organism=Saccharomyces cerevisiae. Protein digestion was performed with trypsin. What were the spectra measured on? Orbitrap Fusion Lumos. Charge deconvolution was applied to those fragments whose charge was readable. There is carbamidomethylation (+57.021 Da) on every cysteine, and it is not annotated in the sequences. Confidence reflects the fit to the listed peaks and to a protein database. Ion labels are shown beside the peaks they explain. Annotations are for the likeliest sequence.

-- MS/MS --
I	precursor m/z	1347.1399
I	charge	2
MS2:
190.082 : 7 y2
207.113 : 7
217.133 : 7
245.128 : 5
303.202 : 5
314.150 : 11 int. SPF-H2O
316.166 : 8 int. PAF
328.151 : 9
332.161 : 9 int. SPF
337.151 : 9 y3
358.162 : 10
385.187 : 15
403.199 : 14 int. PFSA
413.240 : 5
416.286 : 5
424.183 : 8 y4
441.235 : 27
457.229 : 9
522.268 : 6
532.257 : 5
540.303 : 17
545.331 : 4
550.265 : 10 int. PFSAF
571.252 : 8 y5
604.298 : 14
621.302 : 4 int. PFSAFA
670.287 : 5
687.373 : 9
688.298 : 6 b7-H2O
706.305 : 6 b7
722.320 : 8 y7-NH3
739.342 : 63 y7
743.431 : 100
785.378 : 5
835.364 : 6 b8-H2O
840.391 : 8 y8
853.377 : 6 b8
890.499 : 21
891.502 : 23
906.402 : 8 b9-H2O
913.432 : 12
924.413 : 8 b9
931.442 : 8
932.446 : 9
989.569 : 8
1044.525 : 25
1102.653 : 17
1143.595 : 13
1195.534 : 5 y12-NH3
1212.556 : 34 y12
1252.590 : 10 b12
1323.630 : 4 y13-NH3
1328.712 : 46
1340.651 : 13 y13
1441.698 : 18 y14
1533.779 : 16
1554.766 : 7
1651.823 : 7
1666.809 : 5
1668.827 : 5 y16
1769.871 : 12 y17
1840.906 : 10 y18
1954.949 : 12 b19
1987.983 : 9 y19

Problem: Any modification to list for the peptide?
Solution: No reportable modification.

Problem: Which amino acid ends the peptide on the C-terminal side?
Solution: Residue: asparagine (N).

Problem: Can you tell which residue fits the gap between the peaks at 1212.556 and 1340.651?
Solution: The interval measures 128.095 and matches lysine (K), residue mass 128.095.

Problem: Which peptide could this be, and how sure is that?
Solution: SESPFSAFATNITKPSSTTPAFSFGN
ID confidence: very strong, 99%
Competing matches: nothing close

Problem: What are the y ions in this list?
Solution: y2, y3, y4, y5, y7, y8, y12, y13, y14, y16, y17, y18 and y19.

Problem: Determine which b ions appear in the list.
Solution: b7, b8, b9, b12 and b19.

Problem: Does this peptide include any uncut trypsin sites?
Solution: No missed cleavages.

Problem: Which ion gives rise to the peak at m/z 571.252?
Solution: m/z 571.252, ion y5, the last 5 residues (FSFGN), charge 1+.